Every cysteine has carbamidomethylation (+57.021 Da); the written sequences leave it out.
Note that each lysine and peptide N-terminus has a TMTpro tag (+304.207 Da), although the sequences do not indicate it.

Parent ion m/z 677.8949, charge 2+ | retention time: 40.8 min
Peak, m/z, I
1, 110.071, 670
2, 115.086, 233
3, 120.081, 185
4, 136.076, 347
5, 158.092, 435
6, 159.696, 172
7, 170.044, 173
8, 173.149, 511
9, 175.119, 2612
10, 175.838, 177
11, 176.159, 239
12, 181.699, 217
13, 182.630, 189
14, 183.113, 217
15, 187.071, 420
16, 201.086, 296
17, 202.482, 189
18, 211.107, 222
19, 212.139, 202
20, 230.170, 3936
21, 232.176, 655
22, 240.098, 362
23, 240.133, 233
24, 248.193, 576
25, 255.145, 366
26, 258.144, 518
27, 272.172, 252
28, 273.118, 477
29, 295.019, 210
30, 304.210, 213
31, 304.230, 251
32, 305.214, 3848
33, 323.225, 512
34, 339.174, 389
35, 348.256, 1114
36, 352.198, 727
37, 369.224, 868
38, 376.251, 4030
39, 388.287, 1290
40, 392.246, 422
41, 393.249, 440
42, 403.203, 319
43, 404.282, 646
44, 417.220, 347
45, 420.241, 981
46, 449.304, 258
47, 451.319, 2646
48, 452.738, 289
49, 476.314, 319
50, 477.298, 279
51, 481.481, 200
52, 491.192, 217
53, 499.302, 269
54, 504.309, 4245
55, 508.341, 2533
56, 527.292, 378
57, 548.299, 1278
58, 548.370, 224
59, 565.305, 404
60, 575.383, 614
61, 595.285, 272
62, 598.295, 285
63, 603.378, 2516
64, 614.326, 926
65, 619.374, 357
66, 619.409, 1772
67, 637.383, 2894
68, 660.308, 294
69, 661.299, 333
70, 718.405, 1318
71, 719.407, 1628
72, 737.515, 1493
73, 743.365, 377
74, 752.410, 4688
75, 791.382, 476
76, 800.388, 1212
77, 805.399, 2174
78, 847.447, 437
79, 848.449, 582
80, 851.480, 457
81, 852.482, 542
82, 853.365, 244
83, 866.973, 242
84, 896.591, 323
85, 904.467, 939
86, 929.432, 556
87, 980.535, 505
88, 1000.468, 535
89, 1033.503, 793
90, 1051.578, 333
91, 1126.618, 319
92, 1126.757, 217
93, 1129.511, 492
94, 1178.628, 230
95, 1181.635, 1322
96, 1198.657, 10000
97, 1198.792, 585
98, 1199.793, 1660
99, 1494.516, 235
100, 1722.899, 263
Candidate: AQVN[+0.9840]EGK
Conf.: 99%
PTMs: deamidation on N4; Elemental formula: C46[13C]14H101N11[15N]4O19; Mass error: +0.2 ppm; Organism: Mus musculus; Stretches of unproven order: none
Annotation: 451.319 = y_1, 508.341 = y_2, 637.383 = y_3, 752.410 = y_4, 851.480 = y_5, 376.251 = b_1, 504.309 = b_2, 603.378 = b_3, 718.405 = b_4, 847.447 = b_5, 904.467 = b_6, 619.374 = y_3-H2O, 348.256 = a_1, 476.314 = a_2, 575.383 = a_3, 305.214 = tag ion

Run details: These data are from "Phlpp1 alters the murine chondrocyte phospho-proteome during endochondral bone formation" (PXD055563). The biological material was derived from Mus musculus. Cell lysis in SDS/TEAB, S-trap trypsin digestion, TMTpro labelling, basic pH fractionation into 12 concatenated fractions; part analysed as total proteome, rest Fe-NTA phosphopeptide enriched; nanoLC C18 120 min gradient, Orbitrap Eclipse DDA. Sample conditions: material: chondrocytes; extract: total protein (unenriched); fraction: 09. Digestion enzyme: trypsin.